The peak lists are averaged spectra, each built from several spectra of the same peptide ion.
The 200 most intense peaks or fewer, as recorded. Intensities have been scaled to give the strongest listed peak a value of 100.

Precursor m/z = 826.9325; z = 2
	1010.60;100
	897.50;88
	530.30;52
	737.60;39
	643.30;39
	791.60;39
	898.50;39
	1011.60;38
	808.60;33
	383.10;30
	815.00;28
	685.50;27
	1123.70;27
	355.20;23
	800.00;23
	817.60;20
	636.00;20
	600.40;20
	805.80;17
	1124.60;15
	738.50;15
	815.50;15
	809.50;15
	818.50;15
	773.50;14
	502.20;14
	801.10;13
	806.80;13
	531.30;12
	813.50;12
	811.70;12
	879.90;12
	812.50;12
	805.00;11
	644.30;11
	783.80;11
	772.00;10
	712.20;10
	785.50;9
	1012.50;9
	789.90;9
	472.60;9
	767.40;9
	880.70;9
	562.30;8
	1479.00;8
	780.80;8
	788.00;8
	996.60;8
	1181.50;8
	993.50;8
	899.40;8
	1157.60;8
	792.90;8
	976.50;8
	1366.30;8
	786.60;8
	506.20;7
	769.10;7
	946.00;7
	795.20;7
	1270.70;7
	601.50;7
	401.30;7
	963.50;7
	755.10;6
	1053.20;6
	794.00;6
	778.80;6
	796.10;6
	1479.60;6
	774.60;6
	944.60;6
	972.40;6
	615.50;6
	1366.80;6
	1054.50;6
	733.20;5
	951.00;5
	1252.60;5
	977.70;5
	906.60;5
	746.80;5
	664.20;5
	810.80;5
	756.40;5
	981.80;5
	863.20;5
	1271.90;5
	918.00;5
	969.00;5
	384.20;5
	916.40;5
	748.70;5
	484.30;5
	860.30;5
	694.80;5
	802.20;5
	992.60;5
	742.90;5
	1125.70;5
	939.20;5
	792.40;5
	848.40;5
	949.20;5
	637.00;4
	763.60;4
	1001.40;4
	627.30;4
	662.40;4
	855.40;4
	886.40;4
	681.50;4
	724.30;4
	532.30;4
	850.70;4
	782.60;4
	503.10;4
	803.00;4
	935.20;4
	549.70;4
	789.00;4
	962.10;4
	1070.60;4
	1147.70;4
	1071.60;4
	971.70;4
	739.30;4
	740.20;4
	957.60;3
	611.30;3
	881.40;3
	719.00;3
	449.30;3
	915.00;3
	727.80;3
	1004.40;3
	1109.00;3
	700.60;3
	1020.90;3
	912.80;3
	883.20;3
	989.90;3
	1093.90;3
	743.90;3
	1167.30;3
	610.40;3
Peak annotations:
| m/z | ion |
|---|---|
| 355.20 | a4 |
| 383.10 | b4 |
| 401.30 | y3 |
| 502.20 | a5 |
| 530.30 | b5 |
| 531.30 | b5 13C |
| 562.30 | y9²⁺ |
| 600.40 | y5 |
| 601.50 | y5 13C |
| 636.00 | y10²⁺ |
| 643.30 | b6 |
| 644.30 | b6 13C |
| 685.50 | y11²⁺ |
| 737.60 | y6 |
| 738.50 | y6 13C |
| 756.40 | b7 |
| 897.50 | y7 |
| 898.50 | y7 13C |
| 916.40 | b8 |
| 1010.60 | y8 |
| 1011.60 | y8 13C |
| 1123.70 | y9 |
| 1124.60 | y9 13C |
| 1181.50 | b10 |
| 1252.60 | b11 |
| 1270.70 | y10 |
Best hit: Q[-17.0265]GDVFIIC[+57.0215]HQAILR
Estimated confidence: very high
Formula: C74H117N21O20S | Calculated monoisotopic mass: 1651.8504 Da | Matched intensity: 43% | Bonds covered: 9 of 13 | Organism: Schizosaccharomyces pombe

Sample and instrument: The sample derives from Schizosaccharomyces pombe. Fragmentation technique: CID. Fragments were measured at unit resolution, so match them within 0.5 m/z.